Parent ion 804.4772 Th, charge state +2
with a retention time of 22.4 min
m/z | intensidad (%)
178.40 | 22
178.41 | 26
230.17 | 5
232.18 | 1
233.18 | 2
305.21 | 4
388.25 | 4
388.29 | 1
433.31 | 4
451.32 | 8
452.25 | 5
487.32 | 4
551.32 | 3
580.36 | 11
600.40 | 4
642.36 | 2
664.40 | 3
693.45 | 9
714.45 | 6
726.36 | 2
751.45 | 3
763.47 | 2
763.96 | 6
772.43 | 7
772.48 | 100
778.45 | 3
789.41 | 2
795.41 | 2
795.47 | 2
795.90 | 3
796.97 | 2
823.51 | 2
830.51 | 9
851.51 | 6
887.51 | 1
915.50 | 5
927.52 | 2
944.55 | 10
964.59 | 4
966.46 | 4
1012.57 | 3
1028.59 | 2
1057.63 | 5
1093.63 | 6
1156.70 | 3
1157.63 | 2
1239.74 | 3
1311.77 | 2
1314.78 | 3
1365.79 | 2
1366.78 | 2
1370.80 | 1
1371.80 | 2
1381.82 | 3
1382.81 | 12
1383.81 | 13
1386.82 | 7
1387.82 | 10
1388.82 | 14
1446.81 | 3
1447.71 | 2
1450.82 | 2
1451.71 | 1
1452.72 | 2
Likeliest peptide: [TMTpro]-M[Oxidation]VINHLEK[TMTpro], confident
Modifications: a TMTpro tag on the N-terminus, oxidation on M1 and a TMTpro tag on K8; Molecular formula: C59[13C]14H124N14[15N]4O19S; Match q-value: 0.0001; Species: Homo sapiens
Interpreted peaks:
451.32,y1+
580.36,y2+
693.45,y3+
830.51,y4+
944.55,y5+
1057.63,y6+
1156.70,y7+
452.25,b1+
551.32,b2+
664.40,b3+
778.45,b4+
915.50,b5+
1028.59,b6+
1157.63,b7+
433.31,y1-H2O+
927.52,y5-NH3+
487.32,b2-CH4SO+
600.40,b3-CH4SO+
714.45,b4-CH4SO+
851.51,b5-CH4SO+
964.59,b6-CH4SO+
1093.63,b7-CH4SO+
887.51,a5+
772.48,precursor-CH4SO++
795.47,precursor-H2O++
305.21,cleaved tag

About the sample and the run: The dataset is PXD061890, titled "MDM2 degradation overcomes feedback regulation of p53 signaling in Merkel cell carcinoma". This one is from Homo sapiens. The peptides result from digestion with trypsin. Which instrument and fragmentation? Orbitrap Fusion Lumos and HCD.